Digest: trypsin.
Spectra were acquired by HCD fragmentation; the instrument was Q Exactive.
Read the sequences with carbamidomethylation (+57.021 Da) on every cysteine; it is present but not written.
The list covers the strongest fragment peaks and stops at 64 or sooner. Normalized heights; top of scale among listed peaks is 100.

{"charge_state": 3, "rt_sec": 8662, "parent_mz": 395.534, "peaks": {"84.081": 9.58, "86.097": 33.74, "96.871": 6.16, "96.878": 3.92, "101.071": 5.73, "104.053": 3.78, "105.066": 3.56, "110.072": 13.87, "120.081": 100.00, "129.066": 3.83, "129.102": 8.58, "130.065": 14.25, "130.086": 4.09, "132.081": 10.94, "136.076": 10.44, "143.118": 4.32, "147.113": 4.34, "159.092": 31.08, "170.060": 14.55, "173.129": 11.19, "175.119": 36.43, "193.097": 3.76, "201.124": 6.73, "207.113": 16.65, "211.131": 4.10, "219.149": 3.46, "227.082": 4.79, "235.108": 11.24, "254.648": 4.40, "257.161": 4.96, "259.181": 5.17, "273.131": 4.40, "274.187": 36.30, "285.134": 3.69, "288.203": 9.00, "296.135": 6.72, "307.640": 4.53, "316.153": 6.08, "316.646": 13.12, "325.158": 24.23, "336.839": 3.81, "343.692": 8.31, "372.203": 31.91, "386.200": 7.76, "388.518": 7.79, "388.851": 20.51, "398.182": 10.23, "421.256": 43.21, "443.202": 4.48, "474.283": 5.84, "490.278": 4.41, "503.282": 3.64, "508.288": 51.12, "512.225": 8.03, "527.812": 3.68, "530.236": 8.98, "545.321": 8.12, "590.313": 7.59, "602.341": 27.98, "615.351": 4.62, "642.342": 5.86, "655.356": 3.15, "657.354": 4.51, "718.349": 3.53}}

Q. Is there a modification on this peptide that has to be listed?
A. No, there is none to report.

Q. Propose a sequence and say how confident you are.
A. GTHFSFSFVR
Match confidence: very strong
Not ruled out: none

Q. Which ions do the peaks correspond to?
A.
| m/z | ion |
|---|---|
| 120.081 | F immonium |
| 508.288 | y4 |
| 421.256 | y3 |
| 175.119 | y1 |
| 274.187 | y2 |
| 207.113 | int FS-CO |
| 110.072 | H immonium |
| 235.108 | int FS |
| 530.236 | b5 |
| 512.225 | b5-H2O |
| 296.135 | b3 |
| 257.161 | y2-NH3 |
| 443.202 | b4 |
| 490.278 | y4-H2O |
| 254.648 | y4++ |
| 211.131 | y3++ |
| 285.134 | int HF |
| 655.356 | y5 |